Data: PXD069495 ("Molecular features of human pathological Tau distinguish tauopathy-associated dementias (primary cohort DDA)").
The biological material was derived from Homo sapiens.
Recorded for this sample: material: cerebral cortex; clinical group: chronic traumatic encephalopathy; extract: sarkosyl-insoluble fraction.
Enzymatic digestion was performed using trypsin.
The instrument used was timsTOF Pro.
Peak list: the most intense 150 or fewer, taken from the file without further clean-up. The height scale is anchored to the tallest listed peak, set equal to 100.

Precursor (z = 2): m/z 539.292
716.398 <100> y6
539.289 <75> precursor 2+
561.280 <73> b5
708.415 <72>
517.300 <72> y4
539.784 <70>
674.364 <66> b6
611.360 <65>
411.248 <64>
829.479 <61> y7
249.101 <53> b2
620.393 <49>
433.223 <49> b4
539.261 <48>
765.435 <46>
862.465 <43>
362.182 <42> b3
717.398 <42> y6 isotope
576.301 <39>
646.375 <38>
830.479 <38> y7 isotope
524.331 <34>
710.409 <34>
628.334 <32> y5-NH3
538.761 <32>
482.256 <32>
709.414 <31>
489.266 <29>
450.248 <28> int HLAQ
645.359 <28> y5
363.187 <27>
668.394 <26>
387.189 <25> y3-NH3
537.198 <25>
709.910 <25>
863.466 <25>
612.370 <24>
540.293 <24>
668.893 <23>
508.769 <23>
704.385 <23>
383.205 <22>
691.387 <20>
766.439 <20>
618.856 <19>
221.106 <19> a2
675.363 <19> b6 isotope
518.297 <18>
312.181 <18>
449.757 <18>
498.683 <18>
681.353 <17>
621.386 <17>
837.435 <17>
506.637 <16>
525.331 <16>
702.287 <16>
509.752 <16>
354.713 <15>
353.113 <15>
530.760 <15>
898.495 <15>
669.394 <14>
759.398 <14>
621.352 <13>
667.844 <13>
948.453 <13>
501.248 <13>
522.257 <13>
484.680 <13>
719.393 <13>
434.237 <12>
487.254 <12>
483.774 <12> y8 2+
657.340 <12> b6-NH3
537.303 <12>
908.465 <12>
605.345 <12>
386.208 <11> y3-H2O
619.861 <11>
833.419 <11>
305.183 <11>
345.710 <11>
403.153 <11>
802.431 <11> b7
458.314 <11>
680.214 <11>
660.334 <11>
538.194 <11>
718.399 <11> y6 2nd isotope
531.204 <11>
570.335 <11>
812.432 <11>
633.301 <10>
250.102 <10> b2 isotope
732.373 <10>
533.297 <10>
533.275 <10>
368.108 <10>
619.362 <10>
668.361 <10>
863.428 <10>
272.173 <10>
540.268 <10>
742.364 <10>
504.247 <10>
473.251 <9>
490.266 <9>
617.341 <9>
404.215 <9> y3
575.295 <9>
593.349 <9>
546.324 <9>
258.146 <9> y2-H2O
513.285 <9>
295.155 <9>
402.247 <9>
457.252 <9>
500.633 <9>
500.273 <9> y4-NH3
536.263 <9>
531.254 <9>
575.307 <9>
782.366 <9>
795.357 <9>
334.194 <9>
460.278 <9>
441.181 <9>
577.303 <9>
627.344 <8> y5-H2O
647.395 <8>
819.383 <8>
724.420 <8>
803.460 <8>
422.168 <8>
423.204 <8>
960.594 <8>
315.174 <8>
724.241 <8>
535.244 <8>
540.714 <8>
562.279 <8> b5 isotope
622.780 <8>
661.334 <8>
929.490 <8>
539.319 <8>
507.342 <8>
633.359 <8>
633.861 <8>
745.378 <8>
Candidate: (-18.01)-EHLAQLQEK (probable)
Chemical formula: C47H76N14O15; Theoretical neutral mass: 1076.5615 Da; Matched intensity: 31%; Cleavages seen: 7 of 8; Order not fixed by the main ion series: E8-K9